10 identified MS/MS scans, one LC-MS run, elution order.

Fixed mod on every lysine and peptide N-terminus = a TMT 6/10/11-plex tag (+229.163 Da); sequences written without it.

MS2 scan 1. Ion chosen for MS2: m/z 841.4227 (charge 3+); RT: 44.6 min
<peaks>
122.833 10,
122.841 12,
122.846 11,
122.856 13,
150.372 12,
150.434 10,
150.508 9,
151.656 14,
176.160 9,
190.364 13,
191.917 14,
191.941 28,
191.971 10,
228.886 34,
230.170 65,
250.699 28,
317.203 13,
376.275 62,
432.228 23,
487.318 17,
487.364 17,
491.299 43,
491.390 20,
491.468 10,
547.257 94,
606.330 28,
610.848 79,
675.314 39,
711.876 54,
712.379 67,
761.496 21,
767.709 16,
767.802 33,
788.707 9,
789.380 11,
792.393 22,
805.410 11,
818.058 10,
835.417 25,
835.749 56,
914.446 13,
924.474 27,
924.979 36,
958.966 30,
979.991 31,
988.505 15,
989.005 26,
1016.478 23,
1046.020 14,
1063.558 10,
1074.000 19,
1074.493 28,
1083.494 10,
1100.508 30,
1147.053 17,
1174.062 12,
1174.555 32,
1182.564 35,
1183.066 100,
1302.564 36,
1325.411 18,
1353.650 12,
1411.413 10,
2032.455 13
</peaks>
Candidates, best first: {"SDDQPAAADSDAKADDDK": "99%"}
Mods: only the fixed ones
Measured neutral mass: 2521.246 Da
Stretches of unproven order: P5-A7, A8-D9, S10-D11, A12-K13, A14-D15
Peaks accounted for:
<peaks>
122.833 10 <?>,
122.841 12 <?>,
122.846 11 <?>,
122.856 13 <?>,
150.372 12 <?>,
150.434 10 <?>,
150.508 9 <?>,
151.656 14 <?>,
176.160 9 <?>,
190.364 13 <?>,
191.917 14 <?>,
191.941 28 <?>,
191.971 10 <?>,
228.886 34 <?>,
230.170 65 <tag ion>,
250.699 28 <?>,
317.203 13 <b1>,
376.275 62 <y1>,
432.228 23 <b2>,
487.318 17 <?>,
487.364 17 <?>,
491.299 43 <y2>,
491.390 20 <?>,
491.468 10 <?>,
547.257 94 <b3>,
606.330 28 <y3>,
610.848 79 <y7^2+>,
675.314 39 <b4>,
711.876 54 <y9^2+>,
712.379 67 <y9^2+ isotope>,
761.496 21 <?>,
767.709 16 <?>,
767.802 33 <?>,
788.707 9 <?>,
789.380 11 <?>,
792.393 22 <y5>,
805.410 11 <?>,
818.058 10 <?>,
835.417 25 <prec-H2O^3+>,
835.749 56 <prec-NH3^3+>,
914.446 13 <b7>,
924.474 27 <y14^2+>,
924.979 36 <y14^2+ isotope>,
958.966 30 <b15^2+>,
979.991 31 <y15-NH3^2+>,
988.505 15 <y15^2+>,
989.005 26 <y15^2+ isotope>,
1016.478 23 <b16^2+>,
1046.020 14 <y16^2+>,
1063.558 10 <?>,
1074.000 19 <b17^2+>,
1074.493 28 <b17^2+ isotope>,
1083.494 10 <?>,
1100.508 30 <b9>,
1147.053 17 <?>,
1174.062 12 <?>,
1174.555 32 <?>,
1182.564 35 <?>,
1183.066 100 <?>,
1302.564 36 <b11>,
1325.411 18 <?>,
1353.650 12 <?>,
1411.413 10 <?>,
2032.455 13 <?>
</peaks>

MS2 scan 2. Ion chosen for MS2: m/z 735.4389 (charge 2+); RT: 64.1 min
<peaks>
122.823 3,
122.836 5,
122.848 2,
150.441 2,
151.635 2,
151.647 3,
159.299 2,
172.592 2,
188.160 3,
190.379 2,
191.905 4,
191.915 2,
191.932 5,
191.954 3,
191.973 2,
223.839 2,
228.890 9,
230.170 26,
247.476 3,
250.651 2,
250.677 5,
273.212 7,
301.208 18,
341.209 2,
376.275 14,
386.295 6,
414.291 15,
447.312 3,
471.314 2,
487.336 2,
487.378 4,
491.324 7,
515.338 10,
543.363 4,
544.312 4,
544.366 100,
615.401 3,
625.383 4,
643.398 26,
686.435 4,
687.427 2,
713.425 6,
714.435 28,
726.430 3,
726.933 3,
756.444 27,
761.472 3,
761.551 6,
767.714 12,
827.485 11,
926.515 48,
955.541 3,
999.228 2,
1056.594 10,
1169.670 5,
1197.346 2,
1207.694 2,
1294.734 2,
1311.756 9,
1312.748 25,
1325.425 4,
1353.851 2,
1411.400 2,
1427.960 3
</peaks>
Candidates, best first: {"AITQAPDPAK": "99%"}
Mods: only the fixed ones
Measured neutral mass: 1468.863 Da
Stretches of unproven order: P6-D7
Peaks accounted for:
<peaks>
122.823 3 <?>,
122.836 5 <?>,
122.848 2 <?>,
150.441 2 <?>,
151.635 2 <?>,
151.647 3 <?>,
159.299 2 <?>,
172.592 2 <?>,
188.160 3 <?>,
190.379 2 <?>,
191.905 4 <?>,
191.915 2 <?>,
191.932 5 <?>,
191.954 3 <?>,
191.973 2 <?>,
223.839 2 <?>,
228.890 9 <?>,
230.170 26 <tag ion>,
247.476 3 <?>,
250.651 2 <?>,
250.677 5 <?>,
273.212 7 <a1>,
301.208 18 <b1>,
341.209 2 <?>,
376.275 14 <y1>,
386.295 6 <a2>,
414.291 15 <b2>,
447.312 3 <y2>,
471.314 2 <?>,
487.336 2 <?>,
487.378 4 <?>,
491.324 7 <?>,
515.338 10 <b3>,
543.363 4 <?>,
544.312 4 <?>,
544.366 100 <y3>,
615.401 3 <a4>,
625.383 4 <b4-H2O>,
643.398 26 <b4>,
686.435 4 <a5>,
687.427 2 <?>,
713.425 6 <?>,
714.435 28 <b5>,
726.430 3 <prec-H2O^2+>,
726.933 3 <prec-NH3^2+>,
756.444 27 <y5>,
761.472 3 <?>,
761.551 6 <?>,
767.714 12 <?>,
827.485 11 <y6>,
926.515 48 <b7>,
955.541 3 <y7>,
999.228 2 <?>,
1056.594 10 <y8>,
1169.670 5 <y9>,
1197.346 2 <?>,
1207.694 2 <?>,
1294.734 2 <?>,
1311.756 9 <?>,
1312.748 25 <?>,
1325.425 4 <?>,
1353.851 2 <?>,
1411.400 2 <?>,
1427.960 3 <?>
</peaks>

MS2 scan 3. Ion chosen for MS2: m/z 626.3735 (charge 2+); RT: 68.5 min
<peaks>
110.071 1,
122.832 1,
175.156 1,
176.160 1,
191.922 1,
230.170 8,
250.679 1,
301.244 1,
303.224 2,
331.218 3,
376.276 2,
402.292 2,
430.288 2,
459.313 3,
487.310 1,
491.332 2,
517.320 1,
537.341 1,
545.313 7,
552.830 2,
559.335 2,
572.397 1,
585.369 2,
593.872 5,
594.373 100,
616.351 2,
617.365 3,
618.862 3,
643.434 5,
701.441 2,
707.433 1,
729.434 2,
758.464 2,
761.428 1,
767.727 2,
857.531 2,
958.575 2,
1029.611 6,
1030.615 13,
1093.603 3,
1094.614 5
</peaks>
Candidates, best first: {"TVDALM(ox)K": "90%"}
Mods: oxidation on M6
Measured neutral mass: 1250.732 Da
Stretches of unproven order: none
Peaks accounted for:
<peaks>
110.071 1 <?>,
122.832 1 <?>,
175.156 1 <?>,
176.160 1 <?>,
191.922 1 <?>,
230.170 8 <tag ion>,
250.679 1 <?>,
301.244 1 <?>,
303.224 2 <a1>,
331.218 3 <b1>,
376.276 2 <y1>,
402.292 2 <a2>,
430.288 2 <b2>,
459.313 3 <y2-CH4SO>,
487.310 1 <?>,
491.332 2 <?>,
517.320 1 <a3>,
537.341 1 <?>,
545.313 7 <b3>,
552.830 2 <?>,
559.335 2 <?>,
572.397 1 <y3-CH4SO>,
585.369 2 <?>,
593.872 5 <?>,
594.373 100 <prec-CH4SO^2+>,
616.351 2 <b4>,
617.365 3 <prec-H2O^2+>,
618.862 3 <?>,
643.434 5 <y4-CH4SO>,
701.441 2 <a5>,
707.433 1 <y4>,
729.434 2 <b5>,
758.464 2 <y5-CH4SO>,
761.428 1 <?>,
767.727 2 <?>,
857.531 2 <y6-CH4SO>,
958.575 2 <?>,
1029.611 6 <?>,
1030.615 13 <?>,
1093.603 3 <?>,
1094.614 5 <?>
</peaks>

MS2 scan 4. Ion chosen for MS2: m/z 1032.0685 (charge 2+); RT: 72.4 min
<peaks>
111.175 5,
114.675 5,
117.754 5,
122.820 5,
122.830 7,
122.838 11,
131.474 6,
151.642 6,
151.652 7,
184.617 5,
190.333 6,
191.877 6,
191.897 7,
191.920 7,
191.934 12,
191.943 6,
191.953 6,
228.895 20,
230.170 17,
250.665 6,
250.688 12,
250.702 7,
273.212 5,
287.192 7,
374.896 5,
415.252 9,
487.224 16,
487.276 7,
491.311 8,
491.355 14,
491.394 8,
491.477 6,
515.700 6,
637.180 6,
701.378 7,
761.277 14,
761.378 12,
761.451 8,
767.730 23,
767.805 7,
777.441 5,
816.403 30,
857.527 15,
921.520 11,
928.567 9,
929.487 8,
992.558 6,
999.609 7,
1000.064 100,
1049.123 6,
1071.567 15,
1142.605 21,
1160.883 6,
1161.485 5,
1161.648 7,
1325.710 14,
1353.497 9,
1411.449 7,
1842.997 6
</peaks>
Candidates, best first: {"GQSQADLAAAPVTTM(ox)K": "90%"}
Mods: oxidation on M15
Measured neutral mass: 2062.122 Da
Stretches of unproven order: S3-A5, P11-K16
Peaks accounted for:
<peaks>
111.175 5 <?>,
114.675 5 <?>,
117.754 5 <?>,
122.820 5 <?>,
122.830 7 <?>,
122.838 11 <?>,
131.474 6 <?>,
151.642 6 <?>,
151.652 7 <?>,
184.617 5 <?>,
190.333 6 <?>,
191.877 6 <?>,
191.897 7 <?>,
191.920 7 <?>,
191.934 12 <?>,
191.943 6 <?>,
191.953 6 <?>,
228.895 20 <?>,
230.170 17 <tag ion>,
250.665 6 <?>,
250.688 12 <?>,
250.702 7 <?>,
273.212 5 <?>,
287.192 7 <b1>,
374.896 5 <?>,
415.252 9 <b2>,
487.224 16 <?>,
487.276 7 <?>,
491.311 8 <?>,
491.355 14 <?>,
491.394 8 <?>,
491.477 6 <?>,
515.700 6 <?>,
637.180 6 <?>,
701.378 7 <b5>,
761.277 14 <?>,
761.378 12 <?>,
761.451 8 <?>,
767.730 23 <?>,
767.805 7 <?>,
777.441 5 <?>,
816.403 30 <b6>,
857.527 15 <y6-CH4SO>,
921.520 11 <y6>,
928.567 9 <y7-CH4SO>,
929.487 8 <b7>,
992.558 6 <y7>,
999.609 7 <y8-CH4SO>,
1000.064 100 <prec-CH4SO^2+>,
1049.123 6 <?>,
1071.567 15 <b9>,
1142.605 21 <b10>,
1160.883 6 <?>,
1161.485 5 <?>,
1161.648 7 <?>,
1325.710 14 <?>,
1353.497 9 <?>,
1411.449 7 <?>,
1842.997 6 <?>
</peaks>

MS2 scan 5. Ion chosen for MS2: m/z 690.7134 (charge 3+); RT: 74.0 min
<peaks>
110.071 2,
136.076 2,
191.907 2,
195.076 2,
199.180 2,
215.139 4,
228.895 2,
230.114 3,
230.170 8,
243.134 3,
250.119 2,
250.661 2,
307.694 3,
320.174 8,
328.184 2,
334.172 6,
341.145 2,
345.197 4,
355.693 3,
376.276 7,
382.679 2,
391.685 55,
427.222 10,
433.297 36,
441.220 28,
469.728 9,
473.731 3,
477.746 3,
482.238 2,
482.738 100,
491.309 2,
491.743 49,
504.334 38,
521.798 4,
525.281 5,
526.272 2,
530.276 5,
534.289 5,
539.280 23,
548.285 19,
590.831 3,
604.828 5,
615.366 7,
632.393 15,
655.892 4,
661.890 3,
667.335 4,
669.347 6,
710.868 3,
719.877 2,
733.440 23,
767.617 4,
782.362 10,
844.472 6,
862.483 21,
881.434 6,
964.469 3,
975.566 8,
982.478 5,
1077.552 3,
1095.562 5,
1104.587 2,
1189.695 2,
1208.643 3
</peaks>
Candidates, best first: {"DQGHDVTLIETQAGK": "99%"}
Mods: only the fixed ones
Measured neutral mass: 2069.118 Da
Stretches of unproven order: Q2-G3
Peaks accounted for:
<peaks>
110.071 2 <imm. H>,
136.076 2 <?>,
191.907 2 <?>,
195.076 2 <?>,
199.180 2 <?>,
215.139 4 <internal TL>,
228.895 2 <?>,
230.114 3 <internal TQ>,
230.170 8 <tag ion>,
243.134 3 <internal IE>,
250.119 2 <?>,
250.661 2 <?>,
307.694 3 <?>,
320.174 8 <?>,
328.184 2 <?>,
334.172 6 <b4^2+>,
341.145 2 <?>,
345.197 4 <b1>,
355.693 3 <?>,
376.276 7 <y1>,
382.679 2 <b5-H2O^2+>,
391.685 55 <b5^2+>,
427.222 10 <?>,
433.297 36 <y2>,
441.220 28 <b6^2+>,
469.728 9 <?>,
473.731 3 <?>,
477.746 3 <?>,
482.238 2 <?>,
482.738 100 <b7-H2O^2+>,
491.309 2 <?>,
491.743 49 <b7^2+>,
504.334 38 <y3>,
521.798 4 <?>,
525.281 5 <?>,
526.272 2 <?>,
530.276 5 <b3>,
534.289 5 <?>,
539.280 23 <b8-H2O^2+>,
548.285 19 <b8^2+>,
590.831 3 <?>,
604.828 5 <b9^2+>,
615.366 7 <y4-NH3>,
632.393 15 <y4>,
655.892 4 <?>,
661.890 3 <?>,
667.335 4 <b4>,
669.347 6 <b10^2+>,
710.868 3 <b11-H2O^2+>,
719.877 2 <b11^2+>,
733.440 23 <y5>,
767.617 4 <?>,
782.362 10 <b5>,
844.472 6 <y6-H2O>,
862.483 21 <y6>,
881.434 6 <b6>,
964.469 3 <b7-H2O>,
975.566 8 <y7>,
982.478 5 <b7>,
1077.552 3 <b8-H2O>,
1095.562 5 <b8>,
1104.587 2 <?>,
1189.695 2 <y9>,
1208.643 3 <b9>
</peaks>

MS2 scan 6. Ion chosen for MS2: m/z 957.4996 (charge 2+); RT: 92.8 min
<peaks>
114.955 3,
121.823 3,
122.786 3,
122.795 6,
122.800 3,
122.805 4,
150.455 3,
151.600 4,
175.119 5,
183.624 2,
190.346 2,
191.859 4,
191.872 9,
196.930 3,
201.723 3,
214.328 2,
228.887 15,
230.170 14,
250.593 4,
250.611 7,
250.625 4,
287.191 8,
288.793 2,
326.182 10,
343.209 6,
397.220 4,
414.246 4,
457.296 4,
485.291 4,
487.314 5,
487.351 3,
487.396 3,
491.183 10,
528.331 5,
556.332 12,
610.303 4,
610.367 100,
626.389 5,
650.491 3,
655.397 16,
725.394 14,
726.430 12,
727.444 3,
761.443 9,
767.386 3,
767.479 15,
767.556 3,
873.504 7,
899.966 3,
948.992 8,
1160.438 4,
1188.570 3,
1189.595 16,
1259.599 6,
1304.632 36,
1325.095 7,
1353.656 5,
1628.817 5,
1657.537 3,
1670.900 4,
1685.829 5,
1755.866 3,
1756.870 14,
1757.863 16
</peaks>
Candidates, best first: {"GPTAVAFSNDDPVAPAR": "99%"}
Mods: only the fixed ones
Protein match: Large ribosomal subunit protein uL10 (rplJ, A0A0E3CQD1)
Measured neutral mass: 1912.985 Da
Stretches of unproven order: P2-T3, S8-D10, P12-V13, P15-A16
Peaks accounted for:
<peaks>
114.955 3 <?>,
121.823 3 <?>,
122.786 3 <?>,
122.795 6 <?>,
122.800 3 <?>,
122.805 4 <?>,
150.455 3 <?>,
151.600 4 <?>,
175.119 5 <y1>,
183.624 2 <?>,
190.346 2 <?>,
191.859 4 <?>,
191.872 9 <?>,
196.930 3 <?>,
201.723 3 <?>,
214.328 2 <?>,
228.887 15 <?>,
230.170 14 <tag ion>,
250.593 4 <?>,
250.611 7 <?>,
250.625 4 <?>,
287.191 8 <b1>,
288.793 2 <?>,
326.182 10 <y3-NH3>,
343.209 6 <y3>,
397.220 4 <y4-NH3>,
414.246 4 <y4>,
457.296 4 <a3>,
485.291 4 <b3>,
487.314 5 <?>,
487.351 3 <?>,
487.396 3 <?>,
491.183 10 <?>,
528.331 5 <a4>,
556.332 12 <b4>,
610.303 4 <?>,
610.367 100 <y6>,
626.389 5 <?>,
650.491 3 <?>,
655.397 16 <b5>,
725.394 14 <y7>,
726.430 12 <b6>,
727.444 3 <?>,
761.443 9 <?>,
767.386 3 <?>,
767.479 15 <?>,
767.556 3 <?>,
873.504 7 <b7>,
899.966 3 <?>,
948.992 8 <prec-NH3^2+>,
1160.438 4 <?>,
1188.570 3 <y11>,
1189.595 16 <b10>,
1259.599 6 <y12>,
1304.632 36 <b11>,
1325.095 7 <?>,
1353.656 5 <?>,
1628.817 5 <?>,
1657.537 3 <?>,
1670.900 4 <?>,
1685.829 5 <?>,
1755.866 3 <?>,
1756.870 14 <?>,
1757.863 16 <?>
</peaks>

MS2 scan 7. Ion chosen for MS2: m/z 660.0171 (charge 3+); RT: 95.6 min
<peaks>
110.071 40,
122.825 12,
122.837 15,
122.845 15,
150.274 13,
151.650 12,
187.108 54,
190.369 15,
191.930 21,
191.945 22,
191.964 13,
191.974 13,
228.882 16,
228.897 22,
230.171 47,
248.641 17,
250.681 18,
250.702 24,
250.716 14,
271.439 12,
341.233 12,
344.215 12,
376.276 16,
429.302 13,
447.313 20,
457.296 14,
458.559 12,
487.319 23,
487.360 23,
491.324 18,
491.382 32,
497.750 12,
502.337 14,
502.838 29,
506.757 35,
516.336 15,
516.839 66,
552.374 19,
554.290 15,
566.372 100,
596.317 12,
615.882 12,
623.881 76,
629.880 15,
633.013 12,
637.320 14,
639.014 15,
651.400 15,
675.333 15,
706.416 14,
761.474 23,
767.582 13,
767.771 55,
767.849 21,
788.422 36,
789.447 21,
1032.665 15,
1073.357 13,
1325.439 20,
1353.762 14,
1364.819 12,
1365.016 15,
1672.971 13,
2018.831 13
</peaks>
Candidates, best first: {"MQEGIHSLM(ox)QMAK": "85%", "none of these": "15%"}
Mods: oxidation on M9
Protein match: Acetyl-coenzyme A carboxylase carboxyl transferase subunit beta (accD, A0AAP8IZV6)
Measured neutral mass: 1977.029 Da
Stretches of unproven order: M1-G4, H6-S7, L8-M9, Q10-M11
Peaks accounted for:
<peaks>
110.071 40 <imm. H>,
122.825 12 <?>,
122.837 15 <?>,
122.845 15 <?>,
150.274 13 <?>,
151.650 12 <?>,
187.108 54 <?>,
190.369 15 <?>,
191.930 21 <?>,
191.945 22 <?>,
191.964 13 <?>,
191.974 13 <?>,
228.882 16 <?>,
228.897 22 <?>,
230.171 47 <tag ion>,
248.641 17 <?>,
250.681 18 <?>,
250.702 24 <?>,
250.716 14 <?>,
271.439 12 <?>,
341.233 12 <?>,
344.215 12 <?>,
376.276 16 <y1>,
429.302 13 <y2-H2O>,
447.313 20 <y2>,
457.296 14 <?>,
458.559 12 <?>,
487.319 23 <?>,
487.360 23 <?>,
491.324 18 <?>,
491.382 32 <?>,
497.750 12 <b7-H2O^2+>,
502.337 14 <?>,
502.838 29 <?>,
506.757 35 <b7^2+>,
516.336 15 <?>,
516.839 66 <?>,
552.374 19 <?>,
554.290 15 <b8-H2O^2+>,
566.372 100 <?>,
596.317 12 <?>,
615.882 12 <?>,
623.881 76 <?>,
629.880 15 <?>,
633.013 12 <?>,
637.320 14 <?>,
639.014 15 <?>,
651.400 15 <?>,
675.333 15 <b4>,
706.416 14 <y4>,
761.474 23 <?>,
767.582 13 <?>,
767.771 55 <?>,
767.849 21 <?>,
788.422 36 <b5>,
789.447 21 <y5-CH4SO>,
1032.665 15 <?>,
1073.357 13 <?>,
1325.439 20 <?>,
1353.762 14 <?>,
1364.819 12 <?>,
1365.016 15 <?>,
1672.971 13 <?>,
2018.831 13 <?>
</peaks>

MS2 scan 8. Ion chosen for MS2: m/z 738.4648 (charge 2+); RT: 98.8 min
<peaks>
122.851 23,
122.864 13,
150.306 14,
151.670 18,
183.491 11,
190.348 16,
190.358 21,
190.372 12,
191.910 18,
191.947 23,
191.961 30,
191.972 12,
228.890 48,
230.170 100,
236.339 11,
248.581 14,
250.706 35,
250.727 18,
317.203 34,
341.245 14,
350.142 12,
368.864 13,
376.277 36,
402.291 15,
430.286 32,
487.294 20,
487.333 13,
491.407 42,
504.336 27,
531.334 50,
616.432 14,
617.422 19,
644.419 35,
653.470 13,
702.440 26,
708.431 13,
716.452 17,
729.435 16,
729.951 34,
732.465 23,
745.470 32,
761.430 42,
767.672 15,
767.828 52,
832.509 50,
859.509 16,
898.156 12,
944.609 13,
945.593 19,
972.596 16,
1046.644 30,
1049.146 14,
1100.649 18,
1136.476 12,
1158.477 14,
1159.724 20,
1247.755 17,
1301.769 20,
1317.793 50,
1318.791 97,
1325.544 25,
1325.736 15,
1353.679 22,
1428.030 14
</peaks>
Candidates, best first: {"SLTITNLQK": "99%"}
Mods: only the fixed ones
Measured neutral mass: 1474.915 Da
Stretches of unproven order: none
Peaks accounted for:
<peaks>
122.851 23 <?>,
122.864 13 <?>,
150.306 14 <?>,
151.670 18 <?>,
183.491 11 <?>,
190.348 16 <?>,
190.358 21 <?>,
190.372 12 <?>,
191.910 18 <?>,
191.947 23 <?>,
191.961 30 <?>,
191.972 12 <?>,
228.890 48 <?>,
230.170 100 <tag ion>,
236.339 11 <?>,
248.581 14 <?>,
250.706 35 <?>,
250.727 18 <?>,
317.203 34 <b1>,
341.245 14 <?>,
350.142 12 <?>,
368.864 13 <?>,
376.277 36 <y1>,
402.291 15 <a2>,
430.286 32 <b2>,
487.294 20 <?>,
487.333 13 <?>,
491.407 42 <?>,
504.336 27 <y2>,
531.334 50 <b3>,
616.432 14 <?>,
617.422 19 <y3>,
644.419 35 <b4>,
653.470 13 <?>,
702.440 26 <?>,
708.431 13 <?>,
716.452 17 <?>,
729.435 16 <?>,
729.951 34 <prec-NH3^2+>,
732.465 23 <?>,
745.470 32 <b5>,
761.430 42 <?>,
767.672 15 <?>,
767.828 52 <?>,
832.509 50 <y5>,
859.509 16 <b6>,
898.156 12 <?>,
944.609 13 <?>,
945.593 19 <y6>,
972.596 16 <b7>,
1046.644 30 <y7>,
1049.146 14 <?>,
1100.649 18 <b8>,
1136.476 12 <?>,
1158.477 14 <?>,
1159.724 20 <y8>,
1247.755 17 <?>,
1301.769 20 <?>,
1317.793 50 <?>,
1318.791 97 <?>,
1325.544 25 <?>,
1325.736 15 <?>,
1353.679 22 <?>,
1428.030 14 <?>
</peaks>

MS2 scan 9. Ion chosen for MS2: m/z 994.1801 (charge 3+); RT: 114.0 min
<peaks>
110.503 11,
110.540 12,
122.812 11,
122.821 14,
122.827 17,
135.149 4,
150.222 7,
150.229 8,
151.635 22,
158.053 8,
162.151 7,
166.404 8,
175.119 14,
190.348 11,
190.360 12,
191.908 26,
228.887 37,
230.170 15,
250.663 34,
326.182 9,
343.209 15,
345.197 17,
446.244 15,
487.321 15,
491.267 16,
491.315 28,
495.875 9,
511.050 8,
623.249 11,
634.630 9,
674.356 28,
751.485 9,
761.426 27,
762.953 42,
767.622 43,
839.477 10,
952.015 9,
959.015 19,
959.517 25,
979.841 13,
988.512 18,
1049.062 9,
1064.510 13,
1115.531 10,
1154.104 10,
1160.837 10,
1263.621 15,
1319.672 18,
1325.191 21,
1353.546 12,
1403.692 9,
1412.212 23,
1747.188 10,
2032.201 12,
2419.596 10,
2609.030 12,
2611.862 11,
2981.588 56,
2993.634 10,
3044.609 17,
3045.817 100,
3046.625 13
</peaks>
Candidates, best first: {"DTIDFQDNYDGTEKEPVVLPAR": "90%"}
Mods: only the fixed ones
Protein match: DNA gyrase subunit A (gyrA, A0AAX0K553)
Measured neutral mass: 2979.518 Da
Stretches of unproven order: I3-D4, F5-D7, N8-D10, G11-E15, P16-L19, P20-A21
Peaks accounted for:
<peaks>
110.503 11 <?>,
110.540 12 <?>,
122.812 11 <?>,
122.821 14 <?>,
122.827 17 <?>,
135.149 4 <?>,
150.222 7 <?>,
150.229 8 <?>,
151.635 22 <?>,
158.053 8 <?>,
162.151 7 <?>,
166.404 8 <?>,
175.119 14 <y1>,
190.348 11 <?>,
190.360 12 <?>,
191.908 26 <?>,
228.887 37 <?>,
230.170 15 <tag ion>,
250.663 34 <?>,
326.182 9 <y3-NH3>,
343.209 15 <y3>,
345.197 17 <b1>,
446.244 15 <b2>,
487.321 15 <?>,
491.267 16 <?>,
491.315 28 <?>,
495.875 9 <?>,
511.050 8 <?>,
623.249 11 <?>,
634.630 9 <?>,
674.356 28 <b4>,
751.485 9 <y7>,
761.426 27 <?>,
762.953 42 <y12^2+>,
767.622 43 <?>,
839.477 10 <?>,
952.015 9 <?>,
959.015 19 <y15^2+>,
959.517 25 <y15^2+ isotope>,
979.841 13 <?>,
988.512 18 <prec-NH3^3+>,
1049.062 9 <?>,
1064.510 13 <b7>,
1115.531 10 <b15^2+>,
1154.104 10 <y18^2+>,
1160.837 10 <?>,
1263.621 15 <?>,
1319.672 18 <b19^2+>,
1325.191 21 <?>,
1353.546 12 <?>,
1403.692 9 <?>,
1412.212 23 <?>,
1747.188 10 <?>,
2032.201 12 <?>,
2419.596 10 <?>,
2609.030 12 <?>,
2611.862 11 <?>,
2981.588 56 <?>,
2993.634 10 <?>,
3044.609 17 <?>,
3045.817 100 <?>,
3046.625 13 <?>
</peaks>

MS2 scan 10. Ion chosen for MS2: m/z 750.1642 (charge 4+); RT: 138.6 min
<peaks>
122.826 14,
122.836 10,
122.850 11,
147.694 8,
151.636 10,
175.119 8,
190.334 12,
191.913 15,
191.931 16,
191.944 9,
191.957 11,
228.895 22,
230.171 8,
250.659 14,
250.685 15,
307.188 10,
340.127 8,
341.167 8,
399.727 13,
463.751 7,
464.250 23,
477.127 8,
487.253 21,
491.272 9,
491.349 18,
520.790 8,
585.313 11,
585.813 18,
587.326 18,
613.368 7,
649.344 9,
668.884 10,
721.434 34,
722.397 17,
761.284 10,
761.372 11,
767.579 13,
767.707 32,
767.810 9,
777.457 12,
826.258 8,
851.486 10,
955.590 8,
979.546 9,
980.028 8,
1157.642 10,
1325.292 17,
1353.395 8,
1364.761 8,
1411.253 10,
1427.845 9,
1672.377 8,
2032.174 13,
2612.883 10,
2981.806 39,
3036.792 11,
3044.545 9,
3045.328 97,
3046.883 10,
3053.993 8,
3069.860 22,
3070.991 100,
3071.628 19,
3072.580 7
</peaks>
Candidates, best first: {"FVHANELEQMQPLVTAADKELR": "90%"}
Mods: only the fixed ones
Protein match: Glucose-6-phosphate isomerase (pgi, A0A807RKA1)
Measured neutral mass: 2996.628 Da
Stretches of unproven order: F1-H3, A4-N5, M10-Q11, P12-L21
Peaks accounted for:
<peaks>
122.826 14 <?>,
122.836 10 <?>,
122.850 11 <?>,
147.694 8 <?>,
151.636 10 <?>,
175.119 8 <y1>,
190.334 12 <?>,
191.913 15 <?>,
191.931 16 <?>,
191.944 9 <?>,
191.957 11 <?>,
228.895 22 <?>,
230.171 8 <tag ion>,
250.659 14 <?>,
250.685 15 <?>,
307.188 10 <b3^2+>,
340.127 8 <?>,
341.167 8 <?>,
399.727 13 <b5^2+>,
463.751 7 <?>,
464.250 23 <b6^2+>,
477.127 8 <?>,
487.253 21 <?>,
491.272 9 <?>,
491.349 18 <?>,
520.790 8 <b7^2+>,
585.313 11 <b8^2+>,
585.813 18 <?>,
587.326 18 <?>,
613.368 7 <b3>,
649.344 9 <b9^2+>,
668.884 10 <?>,
721.434 34 <y11^2+>,
722.397 17 <?>,
761.284 10 <?>,
761.372 11 <?>,
767.579 13 <?>,
767.707 32 <?>,
767.810 9 <?>,
777.457 12 <?>,
826.258 8 <?>,
851.486 10 <?>,
955.590 8 <?>,
979.546 9 <y15^2+>,
980.028 8 <?>,
1157.642 10 <?>,
1325.292 17 <?>,
1353.395 8 <?>,
1364.761 8 <?>,
1411.253 10 <?>,
1427.845 9 <?>,
1672.377 8 <?>,
2032.174 13 <?>,
2612.883 10 <?>,
2981.806 39 <?>,
3036.792 11 <?>,
3044.545 9 <?>,
3045.328 97 <?>,
3046.883 10 <?>,
3053.993 8 <?>,
3069.860 22 <?>,
3070.991 100 <?>,
3071.628 19 <?>,
3072.580 7 <?>
</peaks>

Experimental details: The sample derives from Lacticaseibacillus rhamnosus. The study compares the proteomes of naturally secreted extracellular vesicles (EVs) and artificially generated cell-derived vesicles (CDVs) from a water kefir isolate of Lactobacillus rhamnosus. The vesicle types were also compared in antioxidant and anti-inflammatory cell assays. Six samples were TMT 6-plex labelled and pooled into one LC-MS/MS run. Experimental condition: strain: BS-Pro-8 (KCTC 15876BP); material: bacterial vesicles (extracellular vesicles and cell-derived vesicles, pooled); method: TMT 6-plex, nano-LC C18, Orbitrap Exploris 480; tmt channels: extracellular vesicles and cell-derived vesicles. Proteins were subjected to digestion with trypsin. Fragmentation: HCD.